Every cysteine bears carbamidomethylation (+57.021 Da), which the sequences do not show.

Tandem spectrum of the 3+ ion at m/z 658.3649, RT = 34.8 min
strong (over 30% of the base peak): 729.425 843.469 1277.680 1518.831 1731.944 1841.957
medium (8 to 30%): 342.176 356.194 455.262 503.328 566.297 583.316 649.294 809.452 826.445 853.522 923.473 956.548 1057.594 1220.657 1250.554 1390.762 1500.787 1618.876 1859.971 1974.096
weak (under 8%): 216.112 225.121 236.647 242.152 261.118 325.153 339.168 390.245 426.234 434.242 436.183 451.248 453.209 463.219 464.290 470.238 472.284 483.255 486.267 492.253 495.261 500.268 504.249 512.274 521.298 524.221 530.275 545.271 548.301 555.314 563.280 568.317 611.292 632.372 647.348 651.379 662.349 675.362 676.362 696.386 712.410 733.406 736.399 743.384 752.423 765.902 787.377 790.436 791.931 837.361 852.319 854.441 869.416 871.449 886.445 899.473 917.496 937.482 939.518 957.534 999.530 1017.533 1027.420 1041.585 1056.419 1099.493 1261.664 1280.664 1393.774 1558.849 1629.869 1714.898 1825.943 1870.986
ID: IQNVQLGYTLNPEISKR
How sure: 99%
Mods: none
Formula: C87H145N25O27
Theoretical neutral mass: 1972.0742 Da
Precursor error: -0.7 ppm
Explained intensity: 69%
Bond coverage: 14 of 16
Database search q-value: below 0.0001
From protein: TonB-linked outer membrane protein, SusC/RagA family (SAMN05444388_105177, A0A1M5NZ50)
Order not fixed by the main ion series: S15-R17
Matched peaks: 225.121 is b2-NH3+, 242.152 is b2+, 339.168 is b3-NH3+, 342.176 is internal QNV, 356.194 is b3+, 390.245 is y3+, 426.234 is internal TLNP, 455.262 is b4+, 470.238 is internal QNVQ, 503.328 is y4+, 555.314 is internal PEISK, 566.297 is b5-NH3+, 583.316 is b5+, 632.372 is y5+, 712.410 is y6-NH3+, 729.425 is y6+, 736.399 is b7-NH3+, 809.452 is y14++, 826.445 is y7-NH3+, 843.469 is y7+, 899.473 is b8-NH3+, 939.518 is y8-NH3+, 956.548 is y8+, 999.530 is b9-H2O+, 1017.533 is b9+, 1057.594 is y9+, 1220.657 is y10+, 1277.680 is y11+, 1390.762 is y12+, 1500.787 is y13-H2O+, 1518.831 is y13+, 1714.898 is y15-NH3+, 1731.944 is y15+, 1841.957 is y16-H2O+, 1859.971 is y16+

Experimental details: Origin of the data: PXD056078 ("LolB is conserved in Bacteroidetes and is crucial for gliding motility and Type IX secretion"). The analysed material came from Flavobacterium johnsoniae. Digestion: trypsin. Spectrometer: timsTOF Pro.